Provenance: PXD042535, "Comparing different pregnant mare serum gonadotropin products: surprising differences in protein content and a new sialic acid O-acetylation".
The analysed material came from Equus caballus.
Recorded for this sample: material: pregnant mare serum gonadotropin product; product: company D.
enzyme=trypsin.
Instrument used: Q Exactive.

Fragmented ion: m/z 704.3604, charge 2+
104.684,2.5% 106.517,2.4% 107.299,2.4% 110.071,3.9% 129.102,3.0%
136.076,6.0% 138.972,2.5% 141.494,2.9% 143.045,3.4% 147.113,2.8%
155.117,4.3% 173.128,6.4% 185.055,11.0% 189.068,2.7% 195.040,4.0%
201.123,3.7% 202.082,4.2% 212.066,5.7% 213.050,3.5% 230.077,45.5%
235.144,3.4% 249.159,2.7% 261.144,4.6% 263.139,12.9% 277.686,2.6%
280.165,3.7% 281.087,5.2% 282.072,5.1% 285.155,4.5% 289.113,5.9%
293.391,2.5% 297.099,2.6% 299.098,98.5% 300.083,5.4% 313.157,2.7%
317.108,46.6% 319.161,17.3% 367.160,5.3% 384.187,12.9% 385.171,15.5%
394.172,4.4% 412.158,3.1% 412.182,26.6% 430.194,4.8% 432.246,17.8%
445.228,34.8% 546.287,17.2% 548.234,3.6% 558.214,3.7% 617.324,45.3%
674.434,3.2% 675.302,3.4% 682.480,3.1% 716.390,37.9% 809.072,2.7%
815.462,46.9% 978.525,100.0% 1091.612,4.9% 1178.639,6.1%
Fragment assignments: 147.11: y1; 319.16: y3; 432.25: y4; 546.29: y5; 617.32: y6; 716.39: y7; 815.46: y8; 978.53: y9; 1091.61: y10; 1178.64: y11; 230.08: b2; 317.11: b3; 430.19: b4; 129.10: y1-H2O; 212.07: b2-H2O; 213.05: b2-NH3; 299.10: b3-H2O; 300.08: b3-NH3; 412.18: b4-H2O; 675.30: b6-NH3; 202.08: a2; 289.11: a3; 173.13: int. SI-CO; 201.12: int. SI; 235.14: int. YV-CO; 263.14: int. YV; 285.16: int. VAN; 136.08: immonium Y
Candidate peptides:
- DNSIYVVANIGDK, very high, 99%
Formula: C61H98N16O22; Calculated monoisotopic mass: 1406.7042 Da; Backbone bonds with an ion: 10 of 12; Order not shown by the fragments: D1-N2, G11-D12